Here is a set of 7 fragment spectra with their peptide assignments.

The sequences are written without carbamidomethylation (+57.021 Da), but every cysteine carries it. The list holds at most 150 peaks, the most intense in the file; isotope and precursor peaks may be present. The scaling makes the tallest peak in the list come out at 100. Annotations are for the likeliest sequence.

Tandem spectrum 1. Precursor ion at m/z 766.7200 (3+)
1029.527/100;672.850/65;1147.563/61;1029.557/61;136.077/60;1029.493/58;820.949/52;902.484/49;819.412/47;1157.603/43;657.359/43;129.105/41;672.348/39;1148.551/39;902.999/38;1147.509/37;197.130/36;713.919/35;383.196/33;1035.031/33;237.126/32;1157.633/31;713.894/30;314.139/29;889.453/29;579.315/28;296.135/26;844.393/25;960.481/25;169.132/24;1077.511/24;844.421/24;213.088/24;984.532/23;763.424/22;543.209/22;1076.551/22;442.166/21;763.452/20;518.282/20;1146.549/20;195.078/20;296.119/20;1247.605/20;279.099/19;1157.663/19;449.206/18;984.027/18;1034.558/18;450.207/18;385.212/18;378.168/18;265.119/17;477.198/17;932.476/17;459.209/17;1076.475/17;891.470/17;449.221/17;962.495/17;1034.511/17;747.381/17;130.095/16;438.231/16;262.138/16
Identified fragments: 518.282 = y4, 747.381 = y6, 932.476 = y8, 1029.527 = y9, 1157.603 = y10, 579.315 = y10 2+, 657.359 = y12 2+, 713.894 = y13 2+, 763.424 = y14 2+, 820.949 = y15 2+, 902.484 = y16 2+, 984.027 = y17 2+, 1034.558 = y18 2+, 1076.551 = y19-NH3 2+, 213.088 = b2-H2O, 314.139 = b3-H2O, 477.198 = b4-H2O, 378.168 = int. YDV, 385.212 = int. DVLG, 543.209 = int. TYYD, 136.077 = imm. Y, 984.532 = y17 2+ M+1
Proposed sequence: ETTYYDVLGVKPNATQEELK
Conf.: 99%
Calculated monoisotopic mass: 2297.1427 Da | Cleavages seen: 12 of 19 | From protein: DnaJ homolog subfamily A member 1 (DNAJA1, P31689) | Residues the ladder does not order: E1-T2, G9-V10, N13-A14, T15-Q16, E17-K20

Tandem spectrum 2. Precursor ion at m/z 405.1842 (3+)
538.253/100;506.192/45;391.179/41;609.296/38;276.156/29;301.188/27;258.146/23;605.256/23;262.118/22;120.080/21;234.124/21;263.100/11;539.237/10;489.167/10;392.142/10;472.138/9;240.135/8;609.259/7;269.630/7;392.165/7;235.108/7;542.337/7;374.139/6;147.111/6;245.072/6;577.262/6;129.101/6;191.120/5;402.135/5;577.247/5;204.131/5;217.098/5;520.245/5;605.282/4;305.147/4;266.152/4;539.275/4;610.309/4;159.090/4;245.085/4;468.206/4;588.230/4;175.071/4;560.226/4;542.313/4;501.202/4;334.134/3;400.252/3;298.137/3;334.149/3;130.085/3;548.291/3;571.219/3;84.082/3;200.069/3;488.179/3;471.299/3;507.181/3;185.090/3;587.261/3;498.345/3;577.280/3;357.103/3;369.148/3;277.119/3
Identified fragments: 147.111 = y1, 276.156 = y2, 391.179 = y3, 538.253 = y4, 269.630 = y4 2+, 609.296 = y5, 305.147 = y5 2+, 262.118 = b2, 506.192 = b4, 605.256 = b5, 129.101 = y1-H2O, 130.085 = y1-NH3, 258.146 = y2-H2O, 520.245 = y4-H2O, 468.206 = y8-NH3 2+, 374.139 = b3-NH3, 488.179 = b4-H2O, 489.167 = b4-NH3, 588.230 = b5-NH3, 234.124 = a2, 577.262 = a5, 277.119 = int. FE, 84.082 = imm. K-NH3, 120.080 = imm. F
Proposed sequence: NFEDVAFDEK
Conf.: 99%
Calculated monoisotopic mass: 1212.5299 Da | Cleavages seen: 7 of 9 | From protein: Protein disulfide-isomerase (P4HB, P07237) | Residues the ladder does not order: N1-F2, E3-D4

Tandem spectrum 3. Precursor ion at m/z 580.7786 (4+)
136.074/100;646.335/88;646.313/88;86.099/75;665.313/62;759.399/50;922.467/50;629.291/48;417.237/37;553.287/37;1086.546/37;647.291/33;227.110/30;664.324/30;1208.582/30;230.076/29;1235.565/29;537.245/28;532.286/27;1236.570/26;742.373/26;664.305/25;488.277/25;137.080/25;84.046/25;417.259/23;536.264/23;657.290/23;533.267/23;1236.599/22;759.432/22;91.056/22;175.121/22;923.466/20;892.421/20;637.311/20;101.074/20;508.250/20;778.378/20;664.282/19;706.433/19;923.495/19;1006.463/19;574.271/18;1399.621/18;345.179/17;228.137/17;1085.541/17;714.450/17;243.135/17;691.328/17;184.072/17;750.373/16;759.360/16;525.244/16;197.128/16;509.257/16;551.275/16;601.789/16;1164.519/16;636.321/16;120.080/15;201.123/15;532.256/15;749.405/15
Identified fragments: 175.121 = y1, 646.313 = y5, 759.399 = y6, 922.467 = y7, 1085.541 = y8, 664.305 = b5, 1006.463 = b8, 1164.519 = b10, 1235.565 = b11, 629.291 = y5-NH3, 742.373 = y6-NH3, 227.110 = b2-NH3, 647.291 = b5-NH3, 86.099 = imm. L/I, 136.074 = imm. Y, 923.466 = y7 M+1, 1236.570 = b11 M+1
Proposed sequence: SREYQLNDSAAYYLNDLER
Conf.: 90%
Calculated monoisotopic mass: 2319.0768 Da | Cleavages seen: 8 of 18 | From protein: Guanine nucleotide-binding protein G(i) subunit alpha-2 (GNAI2, P04899) | Residues the ladder does not order: S1-Q5, L6-D8, S9-A10, N15-E18

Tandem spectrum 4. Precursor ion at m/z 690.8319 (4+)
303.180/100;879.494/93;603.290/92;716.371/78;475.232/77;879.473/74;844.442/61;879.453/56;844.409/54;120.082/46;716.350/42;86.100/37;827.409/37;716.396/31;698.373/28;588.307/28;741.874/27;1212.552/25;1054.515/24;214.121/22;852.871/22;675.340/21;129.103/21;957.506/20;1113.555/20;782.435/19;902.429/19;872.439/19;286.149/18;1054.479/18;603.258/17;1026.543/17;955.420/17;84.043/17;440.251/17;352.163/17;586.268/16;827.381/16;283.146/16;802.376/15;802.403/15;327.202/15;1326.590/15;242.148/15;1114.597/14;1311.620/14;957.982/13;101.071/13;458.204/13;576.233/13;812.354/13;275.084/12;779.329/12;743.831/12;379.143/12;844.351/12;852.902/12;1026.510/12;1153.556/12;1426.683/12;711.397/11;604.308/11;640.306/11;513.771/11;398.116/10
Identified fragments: 303.180 = y2, 475.232 = y4, 603.290 = y5, 716.371 = y6, 844.442 = y7, 957.506 = y8, 379.143 = b3, 852.871 = b15 2+, 286.149 = y2-NH3, 458.204 = y4-NH3, 586.268 = y5-NH3, 698.373 = y6-H2O, 827.409 = y7-NH3, 779.329 = b14-H2O 2+, 844.351 = b15-NH3 2+, 576.233 = int. PEYGE, 101.071 = imm. Q, 120.082 = imm. F
Proposed sequence: FACNGTVIEHPEYGEVIQLQGDQR
Conf.: 90%
Calculated monoisotopic mass: 2759.2973 Da | Cleavages seen: 8 of 23 | Residues the ladder does not order: F1-C3, N4-E15, G21-D22, Q23-R24

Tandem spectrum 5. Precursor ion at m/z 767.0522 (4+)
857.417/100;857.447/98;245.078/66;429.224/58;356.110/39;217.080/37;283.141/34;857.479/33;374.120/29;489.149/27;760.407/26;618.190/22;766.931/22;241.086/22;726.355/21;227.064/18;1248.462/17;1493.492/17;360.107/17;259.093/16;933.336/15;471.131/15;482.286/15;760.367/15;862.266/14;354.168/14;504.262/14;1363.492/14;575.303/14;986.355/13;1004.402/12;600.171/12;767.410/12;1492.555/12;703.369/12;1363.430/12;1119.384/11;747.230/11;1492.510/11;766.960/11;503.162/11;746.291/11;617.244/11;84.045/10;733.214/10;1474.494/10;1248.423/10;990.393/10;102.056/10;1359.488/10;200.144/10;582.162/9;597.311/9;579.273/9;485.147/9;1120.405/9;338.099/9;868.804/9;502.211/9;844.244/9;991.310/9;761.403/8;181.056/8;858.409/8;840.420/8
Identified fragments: 504.262 = y4, 575.303 = y5, 703.369 = y6, 857.447 = y8, 429.224 = y8 2+, 245.078 = b2, 360.107 = b3, 489.149 = b4, 618.190 = b5, 733.214 = b6, 862.266 = b7, 991.310 = b8, 1363.492 = b11, 1492.510 = b12, 868.804 = b14 2+, 933.336 = b15 2+, 840.420 = y8-NH3, 227.064 = b2-H2O, 471.131 = b4-H2O, 600.171 = b5-H2O, 844.244 = b7-H2O, 1474.494 = b12-H2O, 217.080 = a2, 259.093 = int. EE, 283.141 = int. PGQ, 356.110 = int. EDE-H2O, 374.120 = int. EDE, 503.162 = int. EDEE, 84.045 = imm. E-H2O, 102.056 = imm. E
Proposed sequence: DEDEEDEEDKEEDEEEDVPGQAKDEL
Conf.: 99%
Calculated monoisotopic mass: 3064.1800 Da | Cleavages seen: 15 of 25 | From protein: Calreticulin (CALR, P27797) | Residues the ladder does not order: D1-E2, D9-E11, D13-E14, E16-V18, P19-G20, K23-L26

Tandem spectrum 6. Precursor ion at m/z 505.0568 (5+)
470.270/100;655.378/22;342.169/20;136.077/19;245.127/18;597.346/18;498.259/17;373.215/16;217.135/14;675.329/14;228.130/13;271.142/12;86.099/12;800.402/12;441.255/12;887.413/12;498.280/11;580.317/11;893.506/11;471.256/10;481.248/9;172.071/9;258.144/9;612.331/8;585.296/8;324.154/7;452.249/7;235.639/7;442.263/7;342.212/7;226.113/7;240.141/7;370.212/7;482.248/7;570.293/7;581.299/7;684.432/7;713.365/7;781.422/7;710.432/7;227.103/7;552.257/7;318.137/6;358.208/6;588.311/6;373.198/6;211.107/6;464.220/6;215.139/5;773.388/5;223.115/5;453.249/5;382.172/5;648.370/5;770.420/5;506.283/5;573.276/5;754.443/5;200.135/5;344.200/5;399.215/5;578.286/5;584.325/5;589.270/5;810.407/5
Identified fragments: 373.215 = y3, 470.270 = y4, 235.639 = y4 2+, 585.296 = y5, 713.365 = y6, 800.402 = y7, 887.413 = y8, 172.071 = b2, 271.142 = b3, 498.259 = b5, 597.346 = b6, 710.432 = b7, 258.144 = y2-H2O, 452.249 = y4-H2O, 382.172 = b4-NH3, 481.248 = b5-NH3, 580.317 = b6-NH3, 441.255 = int. NVQV, 588.311 = int. PFLTE, 86.099 = imm. L/I, 136.077 = imm. Y
Proposed sequence: GNVQVVIPFLTESYSSSQDPPEK
Conf.: 90%
Calculated monoisotopic mass: 2520.2384 Da | Cleavages seen: 11 of 22 | From protein: Ubiquitin-like modifier-activating enzyme 1 (UBA1, P22314) | Residues the ladder does not order: G1-N2, Q4-V5, P8-S15, P21-K23

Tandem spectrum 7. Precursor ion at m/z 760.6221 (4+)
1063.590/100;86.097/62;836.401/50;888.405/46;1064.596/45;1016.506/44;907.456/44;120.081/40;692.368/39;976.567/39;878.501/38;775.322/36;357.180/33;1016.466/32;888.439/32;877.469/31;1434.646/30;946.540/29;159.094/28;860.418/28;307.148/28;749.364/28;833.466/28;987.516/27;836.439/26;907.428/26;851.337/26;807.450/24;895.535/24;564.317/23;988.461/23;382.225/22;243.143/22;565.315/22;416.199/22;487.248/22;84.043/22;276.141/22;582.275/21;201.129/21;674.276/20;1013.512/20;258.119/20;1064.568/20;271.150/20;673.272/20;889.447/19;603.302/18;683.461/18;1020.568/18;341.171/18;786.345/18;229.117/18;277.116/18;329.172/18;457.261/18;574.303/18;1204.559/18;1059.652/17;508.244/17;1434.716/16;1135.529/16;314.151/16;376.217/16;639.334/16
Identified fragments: 376.217 = y3, 692.368 = y6, 749.364 = y7, 836.401 = y8, 907.456 = y9, 271.150 = b2, 674.276 = b5, 775.322 = b6, 888.405 = b7, 1016.466 = b8, 582.275 = b9 2+, 1434.646 = b12, 487.248 = y4-NH3, 86.097 = imm. L/I, 120.081 = imm. F, 159.094 = imm. W
Proposed sequence: RNENCTLQFEAAWALTNIASGTSQQTK
Conf.: 90%
Calculated monoisotopic mass: 3038.4516 Da | Cleavages seen: 12 of 26 | From protein: Importin subunit alpha-7 (KPNA6, O60684) | Residues the ladder does not order: R1-N2, E3-C5, E10-A12, W13-I18, T22-Q24, Q25-K27

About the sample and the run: Sample source (organism): Homo sapiens. The protease used was trypsin. Which instrument? TripleTOF 5600.